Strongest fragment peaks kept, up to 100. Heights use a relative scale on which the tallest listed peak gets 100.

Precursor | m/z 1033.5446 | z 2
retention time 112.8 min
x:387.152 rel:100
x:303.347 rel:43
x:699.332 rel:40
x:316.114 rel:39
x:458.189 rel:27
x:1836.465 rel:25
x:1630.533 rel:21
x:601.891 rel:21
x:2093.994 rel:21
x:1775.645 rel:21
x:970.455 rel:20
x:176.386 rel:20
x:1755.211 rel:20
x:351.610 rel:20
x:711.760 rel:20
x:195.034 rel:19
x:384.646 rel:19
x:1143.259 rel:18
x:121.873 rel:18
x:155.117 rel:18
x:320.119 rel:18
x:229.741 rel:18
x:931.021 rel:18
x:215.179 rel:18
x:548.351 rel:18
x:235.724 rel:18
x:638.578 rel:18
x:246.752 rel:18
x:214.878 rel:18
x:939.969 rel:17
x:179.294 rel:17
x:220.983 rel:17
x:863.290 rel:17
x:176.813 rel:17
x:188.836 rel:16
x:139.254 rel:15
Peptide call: (ac)-GSEAAQLLEAADFAAQK(tmtpro)
Assignment confidence: very likely
Other candidates: none close
Theoretical neutral mass: 2065.0652 Da | Precursor error: +4.6 ppm | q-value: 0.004 | Organism: Rattus norvegicus | Measured neutral mass: 2065.075 Da | Stretches of unproven order: G1-E3, Q6-L7, L8-K17
Marked peaks: b3 at 316.114 | b4 at 387.152 | b5 at 458.189 | b7 at 699.332

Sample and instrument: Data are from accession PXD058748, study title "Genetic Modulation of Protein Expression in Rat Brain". Taxonomy: Rattus norvegicus. Proteins were proteolysed with trypsin. Instrument = Orbitrap Fusion; fragmentation = HCD.